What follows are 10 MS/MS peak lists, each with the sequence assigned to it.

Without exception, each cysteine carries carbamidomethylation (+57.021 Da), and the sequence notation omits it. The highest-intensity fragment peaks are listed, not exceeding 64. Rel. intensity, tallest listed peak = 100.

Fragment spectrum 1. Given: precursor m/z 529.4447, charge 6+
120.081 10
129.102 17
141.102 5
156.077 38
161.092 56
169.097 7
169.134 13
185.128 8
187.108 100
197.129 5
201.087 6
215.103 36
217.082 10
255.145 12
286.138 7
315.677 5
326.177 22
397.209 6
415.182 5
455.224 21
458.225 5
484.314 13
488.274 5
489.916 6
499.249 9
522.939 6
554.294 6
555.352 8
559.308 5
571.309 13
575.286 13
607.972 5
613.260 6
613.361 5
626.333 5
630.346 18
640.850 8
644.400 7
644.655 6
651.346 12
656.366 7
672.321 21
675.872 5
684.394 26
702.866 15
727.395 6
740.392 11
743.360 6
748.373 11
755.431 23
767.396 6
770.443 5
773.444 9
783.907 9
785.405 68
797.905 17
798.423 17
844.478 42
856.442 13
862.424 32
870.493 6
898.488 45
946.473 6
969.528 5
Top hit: DEPRDDKPRLLCVEPAPPRHAAPVAEVH
Confidence: 0.90
Calculated monoisotopic mass: 3170.6043 Da | Mass error: +6.4 ppm | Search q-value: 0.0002 | Neutral mass: 3170.625 Da
Fragment assignments:
156.077 → y1
217.082 → a2
255.145 → y2
326.177 → y6++
397.209 → VEPA internal
455.224 → y4
488.274 → PPRH internal
499.249 → b12+++
554.294 → y5
559.308 → PPRHA internal
575.286 → b14+++
613.260 → b5
630.346 → PPRHAA internal
640.850 → y12++
651.346 → y6
656.366 → PAPPRH internal
748.373 → b12++
797.905 → b13++
862.424 → b14++
946.473 → b16++

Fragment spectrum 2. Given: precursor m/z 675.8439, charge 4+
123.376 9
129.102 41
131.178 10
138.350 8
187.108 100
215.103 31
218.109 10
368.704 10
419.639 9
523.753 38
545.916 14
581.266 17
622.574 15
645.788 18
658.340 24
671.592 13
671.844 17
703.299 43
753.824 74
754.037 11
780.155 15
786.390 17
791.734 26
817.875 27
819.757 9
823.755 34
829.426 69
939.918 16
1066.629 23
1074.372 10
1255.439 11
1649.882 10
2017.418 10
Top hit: DVLLRILNEKTDEDAEENRRNSA
Confidence: 0.90
Calculated monoisotopic mass: 2699.3474 Da | Mass error: -0.4 ppm | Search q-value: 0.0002 | Neutral mass: 2699.346 Da
Fragment assignments:
187.108 → a2
215.103 → b2
523.753 → y9++
581.266 → y10++
645.788 → y11++
671.592 → parent-NH3++++
671.844 → parent-NH3++++ iso1
703.299 → y12++
753.824 → y13++
754.037 → y19+++
791.734 → y20+++
817.875 → y14++
829.426 → y21+++
1066.629 → b9

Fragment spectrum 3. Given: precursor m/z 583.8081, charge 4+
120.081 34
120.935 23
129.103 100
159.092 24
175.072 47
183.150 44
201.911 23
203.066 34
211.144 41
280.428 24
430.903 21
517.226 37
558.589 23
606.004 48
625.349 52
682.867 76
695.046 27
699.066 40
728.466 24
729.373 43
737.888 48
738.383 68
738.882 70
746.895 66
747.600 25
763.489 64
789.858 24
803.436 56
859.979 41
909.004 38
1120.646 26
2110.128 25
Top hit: DSLNSPLIQDEGDGKSLKLRF
Confidence: 0.90
Calculated monoisotopic mass: 2331.2070 Da | Mass error: -1.6 ppm | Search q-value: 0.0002 | Neutral mass: 2331.203 Da
Fragment assignments:
120.081 → imm F
175.072 → a2
183.150 → PL-CO internal
203.066 → b2
211.144 → PL internal
517.226 → b5
606.004 → y16+++
625.349 → y11++
682.867 → y12++
737.888 → y13-H2O++
738.383 → y13-NH3++
738.882 → y13-NH3++ iso1
746.895 → y13++
763.489 → y6
803.436 → y14++
859.979 → y15++
1120.646 → y10

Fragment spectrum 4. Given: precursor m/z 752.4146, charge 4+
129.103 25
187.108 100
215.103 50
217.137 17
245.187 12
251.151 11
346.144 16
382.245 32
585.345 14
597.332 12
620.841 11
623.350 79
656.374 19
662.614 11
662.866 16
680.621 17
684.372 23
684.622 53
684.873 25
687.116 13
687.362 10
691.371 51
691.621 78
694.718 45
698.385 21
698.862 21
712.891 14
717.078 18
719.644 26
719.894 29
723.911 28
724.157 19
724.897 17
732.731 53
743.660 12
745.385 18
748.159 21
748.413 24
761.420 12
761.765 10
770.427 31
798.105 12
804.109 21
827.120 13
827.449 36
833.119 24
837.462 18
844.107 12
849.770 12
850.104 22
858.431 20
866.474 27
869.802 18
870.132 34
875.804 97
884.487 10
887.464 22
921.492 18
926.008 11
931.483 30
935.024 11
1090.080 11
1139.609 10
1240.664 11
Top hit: DSRKIEEIRRTVLVGDVDNLTSQHLI
Confidence: 0.90
Calculated monoisotopic mass: 3005.6258 Da | Mass error: +1.2 ppm | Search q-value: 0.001 | Neutral mass: 3005.629 Da
Fragment assignments:
245.187 → y2
382.245 → y3
597.332 → y5
623.350 → b16+++
656.374 → b17+++
684.372 → b11-NH3++
684.873 → b11-NH3++ iso1
694.718 → b18+++
698.385 → y6
717.078 → y19+++
732.731 → b19+++
748.159 → parent-NH3++++
748.413 → parent-NH3++++ iso1
770.427 → b20+++
804.109 → b21+++
833.119 → b22+++
858.431 → b7
875.804 → b23+++
921.492 → b24+++
926.008 → b16-NH3++
1090.080 → b19-NH3++
1139.609 → y10
1240.664 → b22-NH3++

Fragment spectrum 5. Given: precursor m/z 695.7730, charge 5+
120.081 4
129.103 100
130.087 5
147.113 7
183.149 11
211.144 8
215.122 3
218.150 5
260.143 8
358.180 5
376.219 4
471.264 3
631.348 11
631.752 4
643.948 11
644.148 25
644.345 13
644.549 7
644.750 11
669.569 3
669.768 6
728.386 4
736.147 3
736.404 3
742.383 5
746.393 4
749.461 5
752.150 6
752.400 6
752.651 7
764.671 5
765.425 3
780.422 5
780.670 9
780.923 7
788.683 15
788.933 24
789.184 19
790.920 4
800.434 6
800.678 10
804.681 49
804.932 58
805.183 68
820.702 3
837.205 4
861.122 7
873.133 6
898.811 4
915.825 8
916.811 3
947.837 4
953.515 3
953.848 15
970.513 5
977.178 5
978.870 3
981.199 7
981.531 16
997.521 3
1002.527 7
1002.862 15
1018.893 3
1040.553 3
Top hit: MKPLM[Oxidation]LQGHERAITQIKYNREGDLLFSAAK
Confidence: 0.85
Runners-up: M[Oxidation]KPLMLQGHERAITQIKYNREGDLLFSAAK (0.05)
Positional isomers that this scan does not fully resolve.
Calculated monoisotopic mass: 3473.8275 Da | Mass error: +0.3 ppm | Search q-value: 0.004 | Neutral mass: 3473.829 Da
Fragment assignments (best match):
120.081 → imm F
129.103 → y1-H2O
130.087 → y1-NH3
147.113 → y1
218.150 → y2
260.143 → b2
376.219 → y4
643.948 → y28^5
644.148 → y28^5 iso1
644.345 → y28^5 iso2
644.549 → y28^5 iso3
669.569 → y29^5
669.768 → y29^5 iso1
742.383 → y13++
749.461 → y7
752.400 → b13-H2O++
765.425 → y20+++
873.133 → y23+++
915.825 → y24+++
953.515 → y25+++
1002.527 → y26+++
1002.862 → y26+++ iso1

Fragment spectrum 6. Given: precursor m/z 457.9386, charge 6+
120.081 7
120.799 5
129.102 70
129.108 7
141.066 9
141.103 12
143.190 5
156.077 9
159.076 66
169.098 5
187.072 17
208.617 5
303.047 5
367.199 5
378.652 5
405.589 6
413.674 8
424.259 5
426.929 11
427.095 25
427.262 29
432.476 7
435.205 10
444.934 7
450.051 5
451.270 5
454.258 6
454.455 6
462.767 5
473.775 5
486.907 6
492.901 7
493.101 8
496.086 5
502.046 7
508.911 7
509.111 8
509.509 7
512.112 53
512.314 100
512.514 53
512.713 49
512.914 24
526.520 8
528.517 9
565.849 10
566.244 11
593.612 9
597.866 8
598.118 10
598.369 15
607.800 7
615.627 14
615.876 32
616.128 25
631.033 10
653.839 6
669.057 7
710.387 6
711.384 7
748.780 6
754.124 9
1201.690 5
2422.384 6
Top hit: DAPAKKKLSKKKLARQKEKMMRE
Confidence: 0.90
Calculated monoisotopic mass: 2741.5884 Da | Mass error: -0.2 ppm | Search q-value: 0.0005 | Neutral mass: 2741.588 Da
Fragment assignments:
159.076 → a2
187.072 → b2
426.929 → y21^6
427.095 → y21^6 iso1
427.262 → y21^6 iso2
435.205 → y3
566.244 → y4
631.033 → y15+++
653.839 → y10++
710.387 → y11++
754.124 → y18+++

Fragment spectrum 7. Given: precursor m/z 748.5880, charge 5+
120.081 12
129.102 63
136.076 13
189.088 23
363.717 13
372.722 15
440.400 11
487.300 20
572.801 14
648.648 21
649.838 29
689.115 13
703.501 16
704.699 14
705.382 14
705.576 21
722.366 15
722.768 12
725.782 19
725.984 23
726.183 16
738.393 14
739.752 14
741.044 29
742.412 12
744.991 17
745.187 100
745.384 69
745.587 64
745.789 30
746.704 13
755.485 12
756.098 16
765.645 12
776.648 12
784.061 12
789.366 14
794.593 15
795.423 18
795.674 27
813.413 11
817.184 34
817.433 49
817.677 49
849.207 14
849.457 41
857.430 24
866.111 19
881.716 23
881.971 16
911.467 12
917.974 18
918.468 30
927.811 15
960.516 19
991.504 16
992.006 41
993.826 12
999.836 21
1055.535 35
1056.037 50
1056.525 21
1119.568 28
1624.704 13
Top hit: DTEKSPTRTKPFIQGAFSYEREPISEEKQRAL
Confidence: 0.90
Calculated monoisotopic mass: 3737.9013 Da | Mass error: +0.6 ppm | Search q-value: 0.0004 | Neutral mass: 3737.904 Da
Fragment assignments:
120.081 → imm F
136.076 → imm Y
189.088 → a2
363.717 → y6-H2O++
372.722 → y6++
487.300 → y4
572.801 → b10++
742.412 → b13-H2O++
744.991 → parent-H2O^5
745.187 → parent-NH3^5
745.384 → parent-NH3^5 iso1
745.587 → parent-NH3^5 iso2
745.789 → parent-NH3^5 iso3
746.704 → y19+++
917.974 → y15++
918.468 → y15++ iso1
960.516 → y8
991.504 → y16++
1055.535 → y18++
1056.037 → y18++ iso1
1119.568 → y19++

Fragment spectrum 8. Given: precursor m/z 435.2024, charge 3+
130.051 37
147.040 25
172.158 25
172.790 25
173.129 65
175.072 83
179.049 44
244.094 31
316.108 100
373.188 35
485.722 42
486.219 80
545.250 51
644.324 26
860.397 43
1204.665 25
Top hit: DSIQDTVTKHC
Confidence: 0.99
Calculated monoisotopic mass: 1302.5874 Da | Mass error: -1.6 ppm | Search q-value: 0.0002 | Neutral mass: 1302.585 Da
Fragment assignments:
175.072 → a2
179.049 → y1
244.094 → QD internal
316.108 → y2
373.188 → y6++
485.722 → y8-H2O++
486.219 → y8-NH3++
545.250 → y4
644.324 → y5
860.397 → b8

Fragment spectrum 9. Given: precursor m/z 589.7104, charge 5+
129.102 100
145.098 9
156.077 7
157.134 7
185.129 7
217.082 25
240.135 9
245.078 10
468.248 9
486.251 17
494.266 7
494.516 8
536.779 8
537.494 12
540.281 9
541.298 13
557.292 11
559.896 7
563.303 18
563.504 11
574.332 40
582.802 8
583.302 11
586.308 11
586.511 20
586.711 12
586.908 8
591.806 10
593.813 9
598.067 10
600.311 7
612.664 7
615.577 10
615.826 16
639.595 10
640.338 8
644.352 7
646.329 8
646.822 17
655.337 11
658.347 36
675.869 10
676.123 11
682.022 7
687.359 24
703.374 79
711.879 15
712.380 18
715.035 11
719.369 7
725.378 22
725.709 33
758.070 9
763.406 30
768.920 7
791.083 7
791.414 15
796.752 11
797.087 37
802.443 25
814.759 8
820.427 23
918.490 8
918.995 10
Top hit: DEKLATLNSHGDKLLQQNHVESQRIA
Confidence: 0.90
Calculated monoisotopic mass: 2943.5162 Da | Mass error: -0.2 ppm | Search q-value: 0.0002 | Neutral mass: 2943.516 Da
Fragment assignments:
185.129 → y2-H2O
217.082 → a2
245.078 → b2
468.248 → b4-H2O
486.251 → b4
557.292 → b5
574.332 → y5
586.308 → parent-NH3^5
586.511 → parent-NH3^5 iso1
586.711 → parent-NH3^5 iso2
586.908 → parent-NH3^5 iso3
612.664 → y16+++
640.338 → b6-H2O
646.329 → y11-H2O++
646.822 → y11-NH3++
655.337 → y11++
658.347 → b6
687.359 → y18+++
703.374 → y6
711.879 → y12++
712.380 → y12++ iso1
715.035 → b19+++
725.378 → y19+++
725.709 → y19+++ iso1
791.083 → b21+++
791.414 → b21+++ iso1
796.752 → y21+++
802.443 → y7
820.427 → y22+++
918.490 → y16++
918.995 → y16++ iso1

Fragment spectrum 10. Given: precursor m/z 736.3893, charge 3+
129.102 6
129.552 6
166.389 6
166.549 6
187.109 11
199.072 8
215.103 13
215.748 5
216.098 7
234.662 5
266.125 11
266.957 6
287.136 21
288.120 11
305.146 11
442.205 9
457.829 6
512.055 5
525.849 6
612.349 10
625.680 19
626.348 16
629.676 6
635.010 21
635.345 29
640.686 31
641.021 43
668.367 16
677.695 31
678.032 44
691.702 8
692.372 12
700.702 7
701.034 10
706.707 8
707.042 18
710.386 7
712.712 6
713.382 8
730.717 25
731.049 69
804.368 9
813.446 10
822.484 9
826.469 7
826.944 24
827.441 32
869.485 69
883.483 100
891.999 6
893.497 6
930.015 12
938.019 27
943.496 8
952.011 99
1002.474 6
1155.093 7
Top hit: DVIRQPLTQTERSQLHQSA
Confidence: 0.90
Calculated monoisotopic mass: 2206.1454 Da | Mass error: +0.3 ppm | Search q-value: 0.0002 | Neutral mass: 2206.146 Da
Fragment assignments:
187.109 → a2
215.103 → b2
287.136 → y3-H2O
288.120 → y3-NH3
305.146 → y3
442.205 → y4
612.349 → b5
692.372 → b6-NH3
710.386 → b12-H2O++
730.717 → parent-NH3+++
822.484 → b7
826.944 → b14++
827.441 → b14++ iso1
883.483 → b15++
943.496 → b16-NH3++
952.011 → b16++

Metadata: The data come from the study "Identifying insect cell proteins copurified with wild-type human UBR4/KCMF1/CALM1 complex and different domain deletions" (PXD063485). Species of origin: Trichoplusia ni. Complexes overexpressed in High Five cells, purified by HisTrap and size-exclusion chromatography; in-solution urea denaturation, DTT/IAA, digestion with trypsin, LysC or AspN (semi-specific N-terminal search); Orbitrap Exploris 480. Sample details: strain: High Five cells; material: purified recombinant human UBR4/KCMF1/CALM1 complex with copurified insect proteins; extract: HisTrap affinity and size-exclusion purification. For digestion, Asp-N was used. The mass spectrometer used was Orbitrap Exploris 480, with HCD as the fragmentation method.